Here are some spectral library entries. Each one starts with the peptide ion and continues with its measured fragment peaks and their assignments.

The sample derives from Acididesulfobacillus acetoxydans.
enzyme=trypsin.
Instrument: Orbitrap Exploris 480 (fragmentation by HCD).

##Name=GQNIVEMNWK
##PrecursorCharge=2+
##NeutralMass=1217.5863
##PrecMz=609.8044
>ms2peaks
Ion at 102.055, int. 3 imm E
Ion at 104.053, int. 3 imm M
Ion at 110.072, int. 4
Ion at 120.082, int. 4
Ion at 129.066, int. 10
Ion at 129.103, int. 12 y1-H2O+
Ion at 130.087, int. 4 y1-NH3+
Ion at 136.077, int. 5
Ion at 141.067, int. 7
Ion at 147.114, int. 9 y1+
Ion at 152.035, int. 6
Ion at 157.134, int. 3
Ion at 158.094, int. 4 a2+
Ion at 159.093, int. 5 imm W
Ion at 169.062, int. 32 b2-NH3+
Ion at 169.080, int. 3
Ion at 175.120, int. 5
Ion at 183.114, int. 4
Ion at 186.088, int. 69 b2+
Ion at 200.141, int. 25 internal NI-CO
Ion at 201.125, int. 3
Ion at 226.083, int. 3
Ion at 228.135, int. 11 internal NI
Ion at 246.092, int. 4 internal MN
Ion at 266.079, int. 3
Ion at 273.138, int. 4
Ion at 274.107, int. 3
Ion at 283.105, int. 22 b3-NH3+
Ion at 300.132, int. 46 b3+
Ion at 327.205, int. 3 internal NIV
Ion at 333.195, int. 19 y2+
Ion at 351.165, int. 7
Ion at 368.195, int. 9
Ion at 372.261, int. 4
Ion at 375.133, int. 9 internal EMN
Ion at 385.222, int. 13 a4+
Ion at 396.190, int. 4 b4-NH3+
Ion at 413.216, int. 7 b4+
Ion at 430.212, int. 6 y3-NH3+
Ion at 447.237, int. 22 y3+
Ion at 450.238, int. 5
Ion at 456.250, int. 4 internal NIVE
Ion at 467.259, int. 7
Ion at 474.205, int. 7 internal VEMN
Ion at 495.260, int. 3 b5-NH3+
Ion at 561.246, int. 6 y4-NH3+
Ion at 578.279, int. 30 y4+
Ion at 587.289, int. 3
Ion at 632.293, int. 4
Ion at 660.289, int. 5
Ion at 689.308, int. 9 y5-H2O+
Ion at 707.322, int. 48 y5+
Ion at 743.481, int. 3
Ion at 744.486, int. 3
Ion at 789.371, int. 5 y6-NH3+
Ion at 806.390, int. 100 y6+
Ion at 816.391, int. 5
Ion at 846.526, int. 3
Ion at 887.415, int. 3
Ion at 919.475, int. 22 y7+
Ion at 929.466, int. 5
Ion at 1002.607, int. 3
Ion at 1016.499, int. 8 y8-NH3+
Ion at 1033.518, int. 39 y8+
END
Estimated confidence: very strong

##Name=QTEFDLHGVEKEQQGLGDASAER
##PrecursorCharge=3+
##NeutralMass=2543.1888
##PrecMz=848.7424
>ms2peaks
Ion at 101.072, int. 4 a1+
Ion at 110.072, int. 4 imm H
Ion at 129.103, int. 4
Ion at 172.073, int. 4
Ion at 175.120, int. 7 y1+
Ion at 212.104, int. 3 b2-H2O+
Ion at 222.161, int. 4
Ion at 230.114, int. 5 b2+
Ion at 443.019, int. 4
Ion at 462.232, int. 5 y4+
Ion at 533.271, int. 20 y5+
Ion at 603.239, int. 7 b5-H2O+
Ion at 604.225, int. 7 b5-NH3+
Ion at 689.172, int. 4
Ion at 689.339, int. 4
Ion at 694.841, int. 6 y13++
Ion at 705.315, int. 27 y7+
Ion at 762.854, int. 6 b13-NH3++
Ion at 771.372, int. 5 b13++
Ion at 806.388, int. 8
Ion at 818.397, int. 9 y8+
Ion at 826.394, int. 7 b14-H2O++
Ion at 831.436, int. 5
Ion at 837.057, int. 12
Ion at 837.408, int. 36 y16++
Ion at 837.724, int. 12
Ion at 838.082, int. 6
Ion at 842.745, int. 43 precursor-H2O+++
Ion at 843.071, int. 100 precursor-NH3+++
Ion at 854.377, int. 4 b7-NH3+
Ion at 875.428, int. 28 y9+
Ion at 897.932, int. 8
Ion at 903.452, int. 6
Ion at 905.945, int. 23 y17++
Ion at 912.426, int. 7
Ion at 962.480, int. 10 y18++
Ion at 1003.477, int. 12 y10+
Ion at 1010.455, int. 6 b9-NH3+
Ion at 1020.001, int. 8 y19++
Ion at 1020.486, int. 7
Ion at 1093.539, int. 5 y20++
Ion at 1094.024, int. 15
Ion at 1115.494, int. 4
Ion at 1131.539, int. 8 y11+
Ion at 1139.512, int. 6 b10-NH3+
Ion at 1149.521, int. 5 y21-NH3++
Ion at 1156.545, int. 5 b10+
Ion at 1158.552, int. 10
Ion at 1209.067, int. 6
Ion at 1260.576, int. 5 y12+
END
Estimated confidence: very strong

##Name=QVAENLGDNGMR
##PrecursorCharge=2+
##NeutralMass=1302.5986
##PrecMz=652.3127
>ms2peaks
Ion at 101.071, int. 5 a1+
Ion at 102.056, int. 12 imm E
Ion at 110.071, int. 4
Ion at 129.103, int. 11
Ion at 143.118, int. 9 internal VA-CO
Ion at 147.114, int. 3
Ion at 155.118, int. 4
Ion at 171.113, int. 3 internal VA
Ion at 173.092, int. 3 internal AE-CO
Ion at 175.120, int. 8 y1+
Ion at 182.130, int. 17
Ion at 183.114, int. 23
Ion at 200.141, int. 54 a2+
Ion at 201.088, int. 13 internal AE
Ion at 210.125, int. 13 b2-H2O+
Ion at 211.108, int. 5 b2-NH3+
Ion at 215.141, int. 3
Ion at 217.082, int. 3
Ion at 228.136, int. 17 b2+
Ion at 244.094, int. 5 internal EN
Ion at 244.166, int. 3
Ion at 281.161, int. 6 b3-H2O+
Ion at 282.146, int. 9 b3-NH3+
Ion at 299.171, int. 6 b3+
Ion at 315.131, int. 9 internal AEN
Ion at 363.182, int. 4 y3+
Ion at 386.216, int. 5
Ion at 410.204, int. 7 b4-H2O+
Ion at 411.190, int. 4 b4-NH3+
Ion at 428.216, int. 4 b4+
Ion at 477.226, int. 27 y4+
Ion at 524.249, int. 4 b5-H2O+
Ion at 525.232, int. 6 b5-NH3+
Ion at 530.297, int. 5
Ion at 530.807, int. 9
Ion at 539.270, int. 4
Ion at 592.250, int. 8 y5+
Ion at 593.260, int. 3
Ion at 602.323, int. 3
Ion at 632.243, int. 4 y6-NH3+
Ion at 634.300, int. 6
Ion at 634.792, int. 9
Ion at 637.352, int. 3
Ion at 638.322, int. 8 b6-NH3+
Ion at 643.304, int. 76 precursor-H2O++
Ion at 644.287, int. 5
Ion at 649.276, int. 65 y6+
Ion at 684.696, int. 3
Ion at 685.040, int. 4
Ion at 717.425, int. 3
Ion at 718.871, int. 3
Ion at 762.361, int. 25 y7+
Ion at 809.381, int. 3 b8-H2O+
Ion at 859.375, int. 7 y8-NH3+
Ion at 876.407, int. 41 y8+
Ion at 918.463, int. 6
Ion at 987.432, int. 4 y9-H2O+
Ion at 988.425, int. 5 y9-NH3+
Ion at 1005.445, int. 27 y9+
Ion at 1041.455, int. 3
Ion at 1059.460, int. 6 y10-NH3+
Ion at 1076.486, int. 100 y10+
Ion at 1078.506, int. 3
Ion at 1175.551, int. 4 y11+
END
Estimated confidence: very strong